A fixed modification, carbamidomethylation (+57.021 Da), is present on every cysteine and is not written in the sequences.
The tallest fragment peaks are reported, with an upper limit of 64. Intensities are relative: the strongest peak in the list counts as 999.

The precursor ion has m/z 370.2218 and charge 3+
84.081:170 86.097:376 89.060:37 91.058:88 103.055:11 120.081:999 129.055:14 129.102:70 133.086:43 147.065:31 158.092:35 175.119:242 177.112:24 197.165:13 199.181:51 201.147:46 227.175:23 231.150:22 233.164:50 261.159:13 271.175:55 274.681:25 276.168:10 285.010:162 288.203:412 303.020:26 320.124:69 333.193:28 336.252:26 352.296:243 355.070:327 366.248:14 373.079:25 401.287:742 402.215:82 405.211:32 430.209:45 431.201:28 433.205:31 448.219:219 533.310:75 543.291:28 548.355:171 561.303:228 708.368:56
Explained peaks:
  84.081 imm(K-17)
  86.097 imm(L/I)
  120.081 imm(F)
  158.092 y1-17
  175.119 y1
  199.181 internal-LL-28
  201.147 y3^2
  227.175 internal-LL
  233.164 internal-LF-28
  261.159 internal-LF
  271.175 y2-17
  274.681 y4^2
  276.168 b2
  288.203 y2
  320.124 internal-FGD
  333.193 b3
  401.287 y3
  430.209 b4-18
  433.205 internal-FGDL
  448.219 b4
  533.310 a5
  543.291 b5-18
  548.355 y4
  561.303 b5
  708.368 b6
Proposed peptide: KFGDLFLLR (99%)
Modifications: none
Elemental formula: C54H85N13O12
Theoretical neutral mass: 1107.6441 Da
Explained intensity: 76%
Bonds covered: 7 of 8
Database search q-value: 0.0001
Observed mass: 1107.644 Da

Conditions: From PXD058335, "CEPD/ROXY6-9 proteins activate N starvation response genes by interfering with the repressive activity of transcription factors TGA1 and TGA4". The origin of the sample is Arabidopsis thaliana. Sample conditions: strain: Col-0; material: root; treatment: biotin 150 µM, 1 h; extract: streptavidin pull-down of biotinylated proteins. The proteins had been digested by trypsin. Acquisition was done on Q Exactive HF. These are deconvoluted peaks, so an ion of higher charge, the precursor included, can appear at its 1+ m/z.